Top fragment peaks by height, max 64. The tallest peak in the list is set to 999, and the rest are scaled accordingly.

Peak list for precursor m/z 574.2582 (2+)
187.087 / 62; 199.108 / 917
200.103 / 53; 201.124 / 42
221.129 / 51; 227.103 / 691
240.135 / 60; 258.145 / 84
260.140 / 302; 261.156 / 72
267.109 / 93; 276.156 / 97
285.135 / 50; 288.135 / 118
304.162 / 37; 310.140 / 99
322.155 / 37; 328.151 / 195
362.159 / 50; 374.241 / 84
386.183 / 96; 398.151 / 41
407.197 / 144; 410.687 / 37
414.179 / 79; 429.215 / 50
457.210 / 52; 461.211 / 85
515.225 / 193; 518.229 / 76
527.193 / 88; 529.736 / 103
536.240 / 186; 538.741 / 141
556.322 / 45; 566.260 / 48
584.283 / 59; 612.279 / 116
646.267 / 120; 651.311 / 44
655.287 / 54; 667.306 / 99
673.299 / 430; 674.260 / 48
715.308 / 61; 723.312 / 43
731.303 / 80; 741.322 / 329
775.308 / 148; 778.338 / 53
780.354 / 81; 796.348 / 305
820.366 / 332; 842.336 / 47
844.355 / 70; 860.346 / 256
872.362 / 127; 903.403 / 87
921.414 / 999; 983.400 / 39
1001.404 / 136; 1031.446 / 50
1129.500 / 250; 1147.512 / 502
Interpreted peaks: 276.156 -> y2+ +EK; 407.197 -> y3+ +M; 536.240 -> y4+ +E; 673.299 -> y5+ +H; 820.366 -> y6+ +F; 410.687 -> y6++; 921.414 -> y7+ +T; 461.211 -> y7++; 227.103 -> b2+ +[+26.0157]-AE; 328.151 -> b3+ +T; 612.279 -> b5+ +FH; 741.322 -> b6+ +E; 872.362 -> b7+ +M; 1001.404 -> b8+ +E; 258.145 -> y2-H2O+; 518.229 -> y4-H2O+; 655.287 -> y5-H2O+; 903.403 -> y7-H2O+; 310.140 -> b3-H2O+; 457.210 -> b4-H2O+; 723.312 -> b6-H2O+; 362.159 -> b6-H2O++; 983.400 -> b8-H2O+; 199.108 -> a2+; 584.283 -> a5+; 1147.512 -> p+; 267.109 -> internal HE; 285.135 -> internal FH; 386.183 -> internal TFH; 398.151 -> internal HEM; 414.179 -> internal FHE; 515.225 -> internal ETFH; 527.193 -> internal HEME
Top candidate: [+26.0157]-AETFHEMEK
Est. probability: 55%
Competing matches: other (prob. 45%)
Neutral mass: 1146.502 Da

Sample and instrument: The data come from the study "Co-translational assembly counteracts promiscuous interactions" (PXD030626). Organism(s): Saccharomyces cerevisiae. The sample: material: affinity pull-down eluate. The digest was prepared with trypsin. For these measurements the instrument was Orbitrap Fusion Lumos. These are deconvoluted peaks, so an ion of higher charge, the precursor included, can appear at its 1+ m/z.